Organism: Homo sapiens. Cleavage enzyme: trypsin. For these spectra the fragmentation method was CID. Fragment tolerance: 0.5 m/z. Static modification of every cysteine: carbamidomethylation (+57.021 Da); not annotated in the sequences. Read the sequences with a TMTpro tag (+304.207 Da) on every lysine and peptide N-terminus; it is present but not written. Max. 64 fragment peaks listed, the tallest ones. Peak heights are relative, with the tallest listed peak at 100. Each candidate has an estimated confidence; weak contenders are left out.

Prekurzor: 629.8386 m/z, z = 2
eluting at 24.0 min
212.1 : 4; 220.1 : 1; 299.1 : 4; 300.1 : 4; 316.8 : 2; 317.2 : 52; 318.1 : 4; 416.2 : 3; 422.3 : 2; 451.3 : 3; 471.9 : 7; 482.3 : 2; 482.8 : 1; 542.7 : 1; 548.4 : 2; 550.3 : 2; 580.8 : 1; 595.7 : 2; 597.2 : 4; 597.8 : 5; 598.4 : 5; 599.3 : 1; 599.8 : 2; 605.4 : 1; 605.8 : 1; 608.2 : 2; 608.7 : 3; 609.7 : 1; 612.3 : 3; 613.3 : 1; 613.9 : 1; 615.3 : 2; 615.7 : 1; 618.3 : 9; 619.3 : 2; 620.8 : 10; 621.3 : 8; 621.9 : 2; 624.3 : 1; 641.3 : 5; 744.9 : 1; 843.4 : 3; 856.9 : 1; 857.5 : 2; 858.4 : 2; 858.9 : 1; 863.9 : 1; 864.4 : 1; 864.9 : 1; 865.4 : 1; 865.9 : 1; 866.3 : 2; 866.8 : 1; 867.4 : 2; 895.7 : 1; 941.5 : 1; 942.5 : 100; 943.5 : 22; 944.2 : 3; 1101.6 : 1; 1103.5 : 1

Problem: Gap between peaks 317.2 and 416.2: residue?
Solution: Between the peaks lies a gap of 99.0, matching valine (V), for which the residue mass is 99.1.

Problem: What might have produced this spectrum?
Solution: ANQPQVPNS
Estimated probability: 98%

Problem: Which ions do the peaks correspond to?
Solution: 299.1 -> y3-H2O, 300.1 -> y3-NH3, 317.2 -> y3, 416.2 -> y4, 618.3 -> b3, 619.3 -> b3 iso1, 620.8 -> precursor-H2O^2, 641.3 -> y6, 843.4 -> b5, 866.3 -> y8-NH3, 942.5 -> b6, 943.5 -> b6 iso1

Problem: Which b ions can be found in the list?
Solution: b3, b5 and b6.

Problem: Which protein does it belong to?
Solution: Endoribonuclease Dicer (DICER1, Q9UPY3), residues 1914 to 1922.